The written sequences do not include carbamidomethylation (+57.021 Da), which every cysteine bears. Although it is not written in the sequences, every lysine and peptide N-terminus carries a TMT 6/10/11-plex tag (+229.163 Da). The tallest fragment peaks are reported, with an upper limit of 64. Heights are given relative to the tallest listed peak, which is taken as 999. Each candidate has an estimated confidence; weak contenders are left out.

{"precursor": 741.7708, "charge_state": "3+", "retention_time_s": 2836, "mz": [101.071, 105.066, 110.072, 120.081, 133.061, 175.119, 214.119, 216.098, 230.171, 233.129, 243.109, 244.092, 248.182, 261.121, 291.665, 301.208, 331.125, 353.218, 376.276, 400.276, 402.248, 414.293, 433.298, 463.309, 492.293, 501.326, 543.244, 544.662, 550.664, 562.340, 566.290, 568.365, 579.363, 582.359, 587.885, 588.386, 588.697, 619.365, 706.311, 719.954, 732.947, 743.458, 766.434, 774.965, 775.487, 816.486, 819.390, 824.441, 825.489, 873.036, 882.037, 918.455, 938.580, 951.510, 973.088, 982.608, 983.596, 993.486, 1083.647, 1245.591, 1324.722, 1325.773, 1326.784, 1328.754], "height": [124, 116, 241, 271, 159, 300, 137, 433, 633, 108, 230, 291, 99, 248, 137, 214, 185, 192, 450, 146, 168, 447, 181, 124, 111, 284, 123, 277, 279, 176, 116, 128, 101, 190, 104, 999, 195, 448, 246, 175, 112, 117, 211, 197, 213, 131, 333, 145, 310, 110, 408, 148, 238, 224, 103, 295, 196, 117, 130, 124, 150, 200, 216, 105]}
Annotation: imm. Q (101.071), imm. H (110.072), imm. F (120.081), y1 (133.061), whole tag (230.171), y2-H2O (243.109), y2-NH3 (244.092), y2 (261.121), b1 (301.208), y3-NH3 (331.125), b5++ (353.218), b2 (414.293), b4 (568.365), b7++ (588.386), b10++ (774.965), b11-H2O++ (816.486), b11++ (825.489), b12-H2O++ (873.036), b12++ (882.037), b13++ (938.580), b14-H2O++ (973.088)
Suggested sequence: ALPGHLKPFETLLSQN, probability 0.99
Chemical formula: C97[13C]8H169N23[15N]2O27
Precursor error: +3.5 ppm
Share of listed intensity explained: 41%
Bond coverage: 11 of 15
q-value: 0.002
Source protein: Glutathione S-transferase P (Gstp1, P04906)
Measured neutral mass: 2222.291 Da
Stretches of unproven order: P3-G4, L6-K7, P8-E10

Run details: The specimen is from Rattus norvegicus. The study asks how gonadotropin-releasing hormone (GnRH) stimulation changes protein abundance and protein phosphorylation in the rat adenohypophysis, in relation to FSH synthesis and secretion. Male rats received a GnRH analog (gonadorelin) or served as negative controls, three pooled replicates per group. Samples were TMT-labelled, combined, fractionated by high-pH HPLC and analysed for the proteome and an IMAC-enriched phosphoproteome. Cleaved with trypsin. MS instrument: Q Exactive HF | fragmentation: HCD.